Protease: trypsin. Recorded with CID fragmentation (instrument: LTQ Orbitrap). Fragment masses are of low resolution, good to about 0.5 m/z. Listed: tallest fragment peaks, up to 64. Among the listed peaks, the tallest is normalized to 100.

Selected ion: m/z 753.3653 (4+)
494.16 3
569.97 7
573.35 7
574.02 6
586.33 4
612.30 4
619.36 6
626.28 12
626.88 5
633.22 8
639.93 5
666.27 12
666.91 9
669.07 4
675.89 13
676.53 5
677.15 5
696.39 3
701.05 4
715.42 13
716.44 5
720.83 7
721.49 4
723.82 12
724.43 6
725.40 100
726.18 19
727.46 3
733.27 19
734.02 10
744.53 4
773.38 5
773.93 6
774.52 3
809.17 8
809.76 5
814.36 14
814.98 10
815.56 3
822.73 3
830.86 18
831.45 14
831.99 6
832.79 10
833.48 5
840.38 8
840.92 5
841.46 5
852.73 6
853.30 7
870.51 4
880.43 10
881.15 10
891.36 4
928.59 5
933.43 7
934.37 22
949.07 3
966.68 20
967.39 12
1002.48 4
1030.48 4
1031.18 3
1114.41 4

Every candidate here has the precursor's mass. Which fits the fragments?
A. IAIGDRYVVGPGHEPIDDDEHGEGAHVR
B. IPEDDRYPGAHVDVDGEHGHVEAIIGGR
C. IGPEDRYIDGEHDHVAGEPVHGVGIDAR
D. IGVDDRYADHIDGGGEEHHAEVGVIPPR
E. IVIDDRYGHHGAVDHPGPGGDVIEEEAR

B.

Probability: 0.99
What each peak is:
y6	586.33
y7	715.42
y8	814.36
y13++	666.27
y14++	723.82
y16++	830.86
y17++	880.43
y18+++	633.22
y27+++	966.68
b10	1114.41
b11++	626.28
b23+++	832.79
b12++ or y20+++	675.89
b13++ or b20+++	733.27
y9-NH3 or y26+++	934.37
y7 M+1	716.44